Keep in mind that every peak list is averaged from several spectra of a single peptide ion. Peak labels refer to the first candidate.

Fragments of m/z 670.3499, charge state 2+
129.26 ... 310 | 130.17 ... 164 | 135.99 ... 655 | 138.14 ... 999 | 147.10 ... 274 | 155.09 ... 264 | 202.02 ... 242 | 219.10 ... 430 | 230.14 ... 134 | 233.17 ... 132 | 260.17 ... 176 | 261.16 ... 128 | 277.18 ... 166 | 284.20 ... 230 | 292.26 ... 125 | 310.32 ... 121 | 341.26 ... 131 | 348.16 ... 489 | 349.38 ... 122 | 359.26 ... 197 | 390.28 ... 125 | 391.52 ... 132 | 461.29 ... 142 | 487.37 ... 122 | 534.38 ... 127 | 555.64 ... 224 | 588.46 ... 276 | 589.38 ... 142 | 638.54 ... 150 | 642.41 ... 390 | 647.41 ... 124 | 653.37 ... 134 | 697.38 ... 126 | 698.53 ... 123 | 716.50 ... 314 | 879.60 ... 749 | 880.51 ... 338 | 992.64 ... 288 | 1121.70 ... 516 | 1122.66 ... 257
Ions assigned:
129.26  y1-H2O
135.99  immonium Y
147.10  y1
219.10  b2
260.17  y2
341.26  y3-H2O
348.16  b3
359.26  y3
461.29  b4
487.37  y4
588.46  y5
589.38  y5 isotope
716.50  y6
879.60  y7
880.51  y7 isotope
992.64  y8
1121.70  y9
1122.66  y9 isotope
Rank 1: AM[Oxidation]ELYQTQVLK
Confidence: 0.99
Theoretical neutral mass: 1338.6853 Da
Share of listed intensity explained: 56%

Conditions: This sample is of Zea mays origin. Tandem mass spectra were obtained by HCD. Fragments were measured at unit resolution, so match them within 0.5 m/z.